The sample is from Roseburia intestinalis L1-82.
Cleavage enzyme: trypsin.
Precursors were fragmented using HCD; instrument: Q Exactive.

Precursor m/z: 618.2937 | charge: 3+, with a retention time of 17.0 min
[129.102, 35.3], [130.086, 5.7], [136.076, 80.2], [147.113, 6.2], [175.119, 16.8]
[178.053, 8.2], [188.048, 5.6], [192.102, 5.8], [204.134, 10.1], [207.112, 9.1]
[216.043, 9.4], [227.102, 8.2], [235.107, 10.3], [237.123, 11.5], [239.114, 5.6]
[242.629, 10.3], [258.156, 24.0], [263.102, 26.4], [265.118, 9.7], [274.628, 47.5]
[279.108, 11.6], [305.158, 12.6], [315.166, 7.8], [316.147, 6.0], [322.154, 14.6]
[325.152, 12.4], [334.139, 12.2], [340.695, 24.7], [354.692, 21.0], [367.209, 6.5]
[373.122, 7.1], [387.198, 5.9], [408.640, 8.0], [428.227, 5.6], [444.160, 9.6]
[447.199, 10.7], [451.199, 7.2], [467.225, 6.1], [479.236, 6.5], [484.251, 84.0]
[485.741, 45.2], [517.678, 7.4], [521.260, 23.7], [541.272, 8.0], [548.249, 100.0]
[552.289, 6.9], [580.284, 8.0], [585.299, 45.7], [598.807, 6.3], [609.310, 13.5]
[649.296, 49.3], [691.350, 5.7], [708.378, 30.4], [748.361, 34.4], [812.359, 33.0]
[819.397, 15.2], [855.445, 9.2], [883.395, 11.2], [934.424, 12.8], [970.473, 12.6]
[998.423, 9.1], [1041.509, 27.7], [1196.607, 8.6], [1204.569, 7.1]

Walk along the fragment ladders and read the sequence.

Converting the precursor at m/z 618.2937 (3+) to neutral mass gives 1851.859 Da.

The y-ion series, read from the C-terminus, with a start of 19.018 (water plus a proton):
y1 175.119: +156.101 = R
y2 322.154: +147.035 = M(+15.99)
y3 451.199: +129.045 = E
y4 548.249: +97.050 = P
y5 649.296: +101.047 = T
y6 812.359: +163.063 = Y
y7 883.395: +71.036 = A
y8 998.423: +115.028 = D
Spacing between the final y ion and MH+: 854.44 = residues not identified by this step

The b-ion series, read from the N-terminus, with a start of 1.007 (one proton):
b? 367.209: +366.202 = residues not identified by this step
b? 552.289: +185.080 = a gap consistent with A + N, or G + Q
b? 609.310: +57.021 = G
b? 708.378: +99.068 = V
b? 855.445: +147.067 = F
b? 970.473: +115.028 = D
b? 1041.509: +71.036 = A
b? 1204.569: +163.060 = Y

From these steps alone: [366.202 Da][185.080 Da]GVFDAYTPEM[+15.9949]R.

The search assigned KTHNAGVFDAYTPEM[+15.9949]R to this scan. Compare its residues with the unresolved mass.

KTH accounts for the 366.202 gap (calc. 366.202).
NA accounts for the 185.080 gap (calc. 185.080).
Total: 1851.857 Da calculated, 1851.859 Da from the precursor.

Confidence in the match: very high, 99%
Peak labels:
y1	175.119
y2	322.154
y3	451.199
y4	548.249
y4²⁺	274.628
y5	649.296
y5²⁺	325.152
y6	812.359
y7	883.395
y8	998.423
b3	367.209
b5	552.289
b6	609.310
b6²⁺	305.158
b7	708.378
b7²⁺	354.692
b8	855.445
b8²⁺	428.227
b9	970.473
b9²⁺	485.741
b10	1041.509
b10²⁺	521.260
b11	1204.569
y2-CH4SO	258.156
y3-CH4SO	387.198
y4-CH4SO	484.251
y4-CH4SO²⁺	242.629
y5-CH4SO	585.299
y5-H2O²⁺	316.147
y6-CH4SO	748.361
y7-CH4SO	819.397
y8-CH4SO	934.424
b7-NH3	691.350
AY-CO internal	207.112
PE internal	227.102
AY internal	235.107
YT-CO internal	237.123
TH internal	239.114
FD internal	263.102
YT internal	265.118
FDA internal	334.139
Y immonium	136.076